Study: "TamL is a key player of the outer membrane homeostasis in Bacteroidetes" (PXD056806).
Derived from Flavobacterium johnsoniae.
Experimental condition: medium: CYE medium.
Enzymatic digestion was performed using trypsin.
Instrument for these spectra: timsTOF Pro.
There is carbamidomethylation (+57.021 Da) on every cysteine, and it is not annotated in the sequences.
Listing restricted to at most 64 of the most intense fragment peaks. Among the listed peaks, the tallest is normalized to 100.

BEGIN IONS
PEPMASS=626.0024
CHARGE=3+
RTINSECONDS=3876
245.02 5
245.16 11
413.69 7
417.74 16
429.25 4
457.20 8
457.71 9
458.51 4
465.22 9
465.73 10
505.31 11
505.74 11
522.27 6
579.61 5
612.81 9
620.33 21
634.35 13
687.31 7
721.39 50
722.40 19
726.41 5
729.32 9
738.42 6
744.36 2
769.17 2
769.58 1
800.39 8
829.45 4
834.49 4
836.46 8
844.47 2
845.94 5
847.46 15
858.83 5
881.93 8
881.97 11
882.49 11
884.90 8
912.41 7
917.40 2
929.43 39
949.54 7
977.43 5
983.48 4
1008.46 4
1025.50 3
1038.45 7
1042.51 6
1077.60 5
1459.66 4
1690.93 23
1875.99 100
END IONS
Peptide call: NASEREIEILSEMVKK (secure)
Mods: none; Formula: C79H138N22O28S; Monoisotopic mass: 1874.9772 Da; Precursor error: +4.4 ppm; Matched intensity: 40%; Bonds covered: 8 of 15; Protein match: Glutamine--tRNA ligase (SAMN05444388_101932, A0A1M5HN36); Organism: Flavobacterium johnsoniae; Measured neutral mass: 1874.985 Da; Order taken from the database: N1-A2, S3-E6, M13-K16
Peak labels: 721.39 is y6+; 929.43 is b8+; 1690.93 is y14+; 620.33 is prec-NH3+++; 417.74 is y7++; 634.35 is y5+; 505.31 is y4+; 465.22 is b8++; 612.81 is b11-H2O++; 800.39 is b7+; 912.41 is b8-NH3+; 687.31 is b6+; 1042.51 is b9+; 845.94 is y14++; 1025.50 is b9-NH3+